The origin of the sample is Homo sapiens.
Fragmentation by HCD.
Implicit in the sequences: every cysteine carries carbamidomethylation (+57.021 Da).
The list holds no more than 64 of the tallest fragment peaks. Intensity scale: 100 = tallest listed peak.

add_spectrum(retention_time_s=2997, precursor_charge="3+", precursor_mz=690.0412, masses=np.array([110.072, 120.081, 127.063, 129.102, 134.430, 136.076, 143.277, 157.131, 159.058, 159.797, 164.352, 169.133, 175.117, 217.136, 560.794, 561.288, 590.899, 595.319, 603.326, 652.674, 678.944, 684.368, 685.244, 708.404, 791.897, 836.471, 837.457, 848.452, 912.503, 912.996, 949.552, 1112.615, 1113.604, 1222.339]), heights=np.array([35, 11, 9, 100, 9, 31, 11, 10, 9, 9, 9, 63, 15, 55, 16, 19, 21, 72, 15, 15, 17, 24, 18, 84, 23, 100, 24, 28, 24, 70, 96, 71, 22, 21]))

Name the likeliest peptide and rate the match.
LMKIDAFHYIQLGTVYR
Match confidence: 0.99
Other possibilities: none

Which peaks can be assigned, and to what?
- imm H, 110.072
- imm F, 120.081
- imm Y, 136.076
- y1, 175.117
- a2, 217.136
- int FHYI, 561.288
- y5, 595.319
- prec-NH3+++, 684.368
- y6, 708.404
- y13++, 791.897
- y7, 836.471
- y14++, 848.452
- y15++, 912.503
- y8, 949.552
- y9, 1112.615

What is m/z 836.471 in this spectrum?
Identity of m/z 836.471: y7 - the last 7 residues (QLGTVYR), charge 1+.

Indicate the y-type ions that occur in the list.
y1, y5, y6, y7, y8, y9, y13, y14 and y15.

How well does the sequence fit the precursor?
The calculated m/z equals 690.0398; accordingly, the error equals +2.0 ppm.